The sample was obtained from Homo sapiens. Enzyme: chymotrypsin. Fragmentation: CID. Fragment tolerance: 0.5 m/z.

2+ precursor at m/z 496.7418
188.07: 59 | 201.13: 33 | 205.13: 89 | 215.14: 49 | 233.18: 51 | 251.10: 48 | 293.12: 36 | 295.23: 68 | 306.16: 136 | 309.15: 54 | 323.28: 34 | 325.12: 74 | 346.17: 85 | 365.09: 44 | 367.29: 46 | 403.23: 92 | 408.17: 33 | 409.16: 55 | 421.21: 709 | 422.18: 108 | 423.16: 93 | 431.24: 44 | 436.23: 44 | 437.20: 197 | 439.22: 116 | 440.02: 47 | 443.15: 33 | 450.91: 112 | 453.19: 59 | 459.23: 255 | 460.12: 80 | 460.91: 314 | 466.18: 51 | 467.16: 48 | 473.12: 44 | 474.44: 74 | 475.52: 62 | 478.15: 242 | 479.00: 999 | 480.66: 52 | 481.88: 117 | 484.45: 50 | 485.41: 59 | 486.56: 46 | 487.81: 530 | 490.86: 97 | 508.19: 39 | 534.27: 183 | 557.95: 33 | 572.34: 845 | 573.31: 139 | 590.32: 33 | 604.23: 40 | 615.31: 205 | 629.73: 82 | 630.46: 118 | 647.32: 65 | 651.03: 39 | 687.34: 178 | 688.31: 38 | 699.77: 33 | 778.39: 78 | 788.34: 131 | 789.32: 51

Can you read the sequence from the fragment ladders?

Since the precursor at m/z 496.7418 has charge 2+, its neutral mass is 991.469 Da.

y ions in order from the C-terminus, measured from water plus a proton (19.018):
y1 205.13: +186.11 = W
y2 306.16: +101.03 = T
y3 421.21: +115.05 = D
y4 534.27: +113.06 = L/I
y5 647.32: +113.05 = L/I
y6 778.39: +131.07 = M
Last y -> MH+ (whole peptide): 214.09 = a gap, perhaps D + V, or L/I + T

In the b series, reading runs from the N-terminus and begins at a proton (1.007):
b2 215.14: +214.13 = a gap, perhaps D + V, or L/I + T
b3 346.17: +131.03 = M
b4 459.23: +113.06 = L/I
b5 572.34: +113.11 = L/I
b6 687.34: +115.00 = D
b7 788.34: +101.00 = T
Remainder from the last b ion to MH+ minus water: 186.13 = W

That gives [214.13]MLLDTW; these steps do not settle the rest. Leu and Ile weigh the same, so both are written L.

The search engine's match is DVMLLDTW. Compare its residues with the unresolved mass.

- DV: calculated 214.095, observed 214.13
Peptide mass: 991.468 Da (calculated).

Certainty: high, 99%
Labelled peaks:
205.13 y1+
215.14 b2+
306.16 y2+
346.17 b3+
403.23 y3-H2O+
421.21 y3+
422.18 y3+ isotope
431.24 a4+
459.23 b4+
460.12 b4+ isotope
487.81 precursor-H2O++
534.27 y4+
572.34 b5+
573.31 b5+ isotope
647.32 y5+
687.34 b6+
688.31 b6+ isotope
778.39 y6+
788.34 b7+
789.32 b7+ isotope